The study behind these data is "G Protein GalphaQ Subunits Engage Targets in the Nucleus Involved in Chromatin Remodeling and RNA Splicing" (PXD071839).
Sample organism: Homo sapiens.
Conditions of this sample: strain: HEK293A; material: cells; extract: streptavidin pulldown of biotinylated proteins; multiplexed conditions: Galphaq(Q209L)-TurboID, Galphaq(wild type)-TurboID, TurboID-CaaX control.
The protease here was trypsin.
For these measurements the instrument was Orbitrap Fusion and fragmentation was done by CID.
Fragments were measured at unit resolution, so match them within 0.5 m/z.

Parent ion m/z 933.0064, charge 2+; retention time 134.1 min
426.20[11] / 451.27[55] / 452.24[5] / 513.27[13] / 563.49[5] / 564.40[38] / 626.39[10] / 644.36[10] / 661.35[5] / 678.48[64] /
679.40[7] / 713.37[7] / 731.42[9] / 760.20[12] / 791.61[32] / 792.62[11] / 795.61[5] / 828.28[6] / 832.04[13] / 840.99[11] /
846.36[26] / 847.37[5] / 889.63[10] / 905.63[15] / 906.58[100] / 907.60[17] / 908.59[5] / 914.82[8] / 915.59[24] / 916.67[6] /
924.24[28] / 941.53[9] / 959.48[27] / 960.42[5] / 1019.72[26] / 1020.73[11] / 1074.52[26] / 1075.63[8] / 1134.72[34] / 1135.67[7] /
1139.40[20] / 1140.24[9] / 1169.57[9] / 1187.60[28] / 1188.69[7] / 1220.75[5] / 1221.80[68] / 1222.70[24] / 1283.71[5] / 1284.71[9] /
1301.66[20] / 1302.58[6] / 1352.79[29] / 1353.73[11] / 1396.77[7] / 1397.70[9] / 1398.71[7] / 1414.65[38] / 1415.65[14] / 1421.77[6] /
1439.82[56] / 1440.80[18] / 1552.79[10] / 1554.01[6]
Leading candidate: SPQISMSDIDLNLK[+304.2071] - confident
PTMs: a TMTpro tag on K14
Molecular formula: C74[13C]7H138N18[15N]2O27S
Calculated mass: 1863.9937 Da
Precursor mass error: +2.5 ppm
Intensity explained: 89%
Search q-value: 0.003
Protein match: Neuroblast differentiation-associated protein AHNAK (AHNAK, Q09666)
Location: 4516-4529
Organism: Homo sapiens
Residues the ladder does not order: S1-P2
Annotated peaks: b4 (426.20) | y1 (451.27) | y1+i (452.24) | b5 (513.27) | y2 (564.40) | b6-H2O (626.39) | b6 (644.36) | y3 (678.48) | y3+i (679.40) | b7-H2O (713.37) | b7 (731.42) | y4 (791.61) | y4+i (792.62) | b8-H2O (828.28) | y12-H2O²⁺ (832.04) | y12²⁺ (840.99) | b8 (846.36) | b8+i (847.37) | y13²⁺ or y5-NH3 (889.63) | y5 (906.58) | y5+i (907.60) | parent-H2O²⁺ (924.24) | b9-H2O (941.53) | b9 (959.48) | b9+i (960.42) | y6 (1019.72) | y6+i (1020.73) | b10 (1074.52) | b10+i (1075.63) | y7 (1134.72) | y7+i (1135.67) | b11-H2O (1169.57) | b11 (1187.60) | b11+i (1188.69) | y8 (1221.80) | y8+i (1222.70) | b12-H2O (1283.71) | b12-NH3 (1284.71) | b12 (1301.66) | b12+i (1302.58) | y9 (1352.79) | y9+i (1353.73) | b13-H2O (1396.77) | b13-NH3 (1397.70) | b13-NH3+i (1398.71) | b13 (1414.65) | b13+i (1415.65) | y10-H2O (1421.77) | y10 (1439.82) | y10+i (1440.80) | y11 (1552.79)